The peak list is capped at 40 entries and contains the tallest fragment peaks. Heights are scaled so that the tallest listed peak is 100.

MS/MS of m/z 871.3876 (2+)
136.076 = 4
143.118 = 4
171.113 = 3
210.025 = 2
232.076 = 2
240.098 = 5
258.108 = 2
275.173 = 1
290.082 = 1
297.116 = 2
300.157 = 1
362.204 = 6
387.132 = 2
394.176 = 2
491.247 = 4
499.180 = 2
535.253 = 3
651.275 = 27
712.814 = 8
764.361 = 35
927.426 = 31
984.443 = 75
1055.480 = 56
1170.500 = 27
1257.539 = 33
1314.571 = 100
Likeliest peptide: GIEQGSDAGYLC[Carbamidomethyl]ESQK
Match confidence: confident
Other contenders: none
Mass error: -1.1 ppm
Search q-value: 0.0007
Protein match: Trifunctional enzyme subunit alpha, mitochondrial (HADHA, P40939)
Position in protein: 311-326
Peptide ends: one end was not made by the enzyme
Order not fixed by the main ion series: G1-I2, Q15-K16
Assigned peaks: [(275.173, "y2"), (362.204, "y3"), (491.247, "y4"), (651.275, "y5"), (764.361, "y6"), (927.426, "y7"), (984.443, "y8"), (1055.480, "y9"), (1170.500, "y10"), (1257.539, "y11"), (1314.571, "y12"), (171.113, "b2"), (300.157, "b3"), (712.814, "y13-H2O 2+"), (143.118, "a2"), (240.098, "internal-EQ-H2O"), (258.108, "internal-EQ"), (290.082, "internal-C[Carbamidomethyl]E"), (136.076, "immonium Y")]

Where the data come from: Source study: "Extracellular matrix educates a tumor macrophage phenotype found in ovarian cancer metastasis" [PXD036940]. The sample originates from Homo sapiens. Sample conditions: clinical group: ovarian cancer metastasis; extract: ECM enrichment, urea solubilization, trypsin digest. Proteins were cut into peptides with trypsin. Spectra were acquired on Q Exactive.